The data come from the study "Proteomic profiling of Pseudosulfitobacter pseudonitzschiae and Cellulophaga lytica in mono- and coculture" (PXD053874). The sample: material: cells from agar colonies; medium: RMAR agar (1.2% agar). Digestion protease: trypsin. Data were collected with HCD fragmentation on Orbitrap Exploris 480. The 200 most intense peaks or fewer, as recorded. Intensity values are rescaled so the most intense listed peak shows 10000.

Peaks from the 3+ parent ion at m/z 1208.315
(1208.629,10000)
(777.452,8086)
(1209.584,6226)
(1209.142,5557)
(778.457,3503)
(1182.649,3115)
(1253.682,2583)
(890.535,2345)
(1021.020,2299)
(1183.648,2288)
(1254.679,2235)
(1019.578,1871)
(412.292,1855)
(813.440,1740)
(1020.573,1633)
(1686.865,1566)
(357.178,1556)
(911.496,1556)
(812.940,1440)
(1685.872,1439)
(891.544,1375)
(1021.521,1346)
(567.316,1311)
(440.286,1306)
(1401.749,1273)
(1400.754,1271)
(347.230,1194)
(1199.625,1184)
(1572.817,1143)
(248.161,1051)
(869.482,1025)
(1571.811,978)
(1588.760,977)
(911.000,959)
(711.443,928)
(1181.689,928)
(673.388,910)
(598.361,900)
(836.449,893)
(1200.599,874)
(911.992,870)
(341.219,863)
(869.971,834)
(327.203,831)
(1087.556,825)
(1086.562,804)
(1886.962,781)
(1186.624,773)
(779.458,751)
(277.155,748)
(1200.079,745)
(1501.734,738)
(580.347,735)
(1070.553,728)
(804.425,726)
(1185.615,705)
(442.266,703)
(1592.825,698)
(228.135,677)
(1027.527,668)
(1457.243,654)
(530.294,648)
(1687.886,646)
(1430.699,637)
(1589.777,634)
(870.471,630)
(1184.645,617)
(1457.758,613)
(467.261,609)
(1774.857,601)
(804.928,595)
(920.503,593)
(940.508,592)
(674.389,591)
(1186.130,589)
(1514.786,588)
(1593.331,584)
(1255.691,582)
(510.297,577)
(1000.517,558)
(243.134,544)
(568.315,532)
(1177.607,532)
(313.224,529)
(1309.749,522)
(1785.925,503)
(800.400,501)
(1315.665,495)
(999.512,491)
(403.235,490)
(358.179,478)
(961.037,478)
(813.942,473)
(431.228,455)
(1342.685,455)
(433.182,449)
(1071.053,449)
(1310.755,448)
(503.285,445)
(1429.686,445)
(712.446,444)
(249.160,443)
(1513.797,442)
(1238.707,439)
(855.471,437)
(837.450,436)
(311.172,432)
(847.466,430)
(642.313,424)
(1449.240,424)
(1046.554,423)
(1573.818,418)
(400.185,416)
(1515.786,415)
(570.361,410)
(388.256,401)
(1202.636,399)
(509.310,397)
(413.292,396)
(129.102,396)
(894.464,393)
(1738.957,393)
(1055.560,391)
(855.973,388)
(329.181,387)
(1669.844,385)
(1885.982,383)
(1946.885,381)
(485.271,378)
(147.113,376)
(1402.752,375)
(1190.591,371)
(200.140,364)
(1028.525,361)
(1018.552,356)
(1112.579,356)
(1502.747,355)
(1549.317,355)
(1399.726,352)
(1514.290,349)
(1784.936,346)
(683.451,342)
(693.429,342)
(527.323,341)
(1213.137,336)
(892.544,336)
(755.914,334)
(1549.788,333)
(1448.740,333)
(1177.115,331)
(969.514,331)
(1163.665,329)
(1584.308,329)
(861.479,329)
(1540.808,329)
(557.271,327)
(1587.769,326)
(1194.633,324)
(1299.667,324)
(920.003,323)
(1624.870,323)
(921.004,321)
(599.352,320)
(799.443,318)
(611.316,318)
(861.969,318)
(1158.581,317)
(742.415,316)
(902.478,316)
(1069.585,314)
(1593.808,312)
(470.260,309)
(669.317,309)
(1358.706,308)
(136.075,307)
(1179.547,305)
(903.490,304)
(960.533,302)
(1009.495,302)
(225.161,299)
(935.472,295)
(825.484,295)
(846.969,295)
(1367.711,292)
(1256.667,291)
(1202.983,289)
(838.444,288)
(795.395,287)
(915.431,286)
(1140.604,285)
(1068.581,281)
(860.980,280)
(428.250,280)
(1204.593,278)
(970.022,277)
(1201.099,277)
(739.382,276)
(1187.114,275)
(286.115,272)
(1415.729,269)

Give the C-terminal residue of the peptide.
K, that is, lysine.

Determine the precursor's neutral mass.
Neutral mass = 3 × (m/z − 1.00728) = 3621.923 Da.

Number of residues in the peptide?
Residues: 35.

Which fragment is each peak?
147.113 y1
248.161 y2
347.230 y3
510.297 y4
567.316 y5
777.452 y7
890.535 y8
1019.578 y9
1182.649 y10
1253.682 y11
1400.754 y12
1571.811 y14
1685.872 y15
1784.936 y16
1885.982 y17
1399.726 y26++
327.203 b4
440.286 b5
527.323 b6
598.361 b7
711.443 b8
825.484 b9
940.508 b10
1181.689 b12
1238.707 b13
1309.749 b14
755.914 b16++
1624.870 b17
812.940 b17++
869.482 b18++
920.003 b19++
1185.615 b24++
509.310 b6-H2O
580.347 b7-H2O
693.429 b8-H2O
1163.665 b12-H2O
804.425 b17-NH3++
911.000 b19-H2O++
911.496 b19-NH3++
960.533 b20-H2O++
961.037 b20-NH3++
1046.554 b22-NH3++
1177.115 b24-NH3++
129.102 a2
412.292 a5
570.361 a7
683.451 a8
1202.636 p-NH3+++
200.140 internal-IN-CO
228.135 internal-IN
286.115 internal-NGN
311.172 internal-NIT-H2O
329.181 internal-NIT
341.219 internal-GLGL
428.250 internal-NITV
431.228 internal-PLGY
433.182 internal-NGNF
136.075 imm(Y)
413.292 a5 M+1
568.315 y5 M+1
712.446 b8 M+1
778.457 y7 M+1
779.458 y7 M+2
804.928 b17-NH3++ M+1
813.440 b17++ M+1
813.942 b17++ M+2
891.544 y8 M+1
892.544 y8 M+2
911.992 b19-NH3++ M+1
920.503 b19++ M+1
921.004 b19++ M+2
1020.573 y9 M+1
1177.607 b24-NH3++ M+1
1183.648 y10 M+1
1184.645 y10 M+2
1254.679 y11 M+1
1255.691 y11 M+2
1310.755 b14 M+1
1401.749 y12 M+1
1402.752 y12 M+2
1572.817 y14 M+1
1573.818 y14 M+2
1686.865 y15 M+1
1785.925 y16 M+1

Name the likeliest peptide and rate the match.
VGLGLSAINDKLGASNNITVNGNFAYELPLGYVTK [99%]
Likely interfering peptide: IENLGDWSADDLSYYGLDGAIK (2+), giving b2 243.134, b3 357.178, y4 388.256, b4 470.260, y5 503.285, b6 642.313, y7 673.388, y8 836.449, y9 999.512, y13 1429.686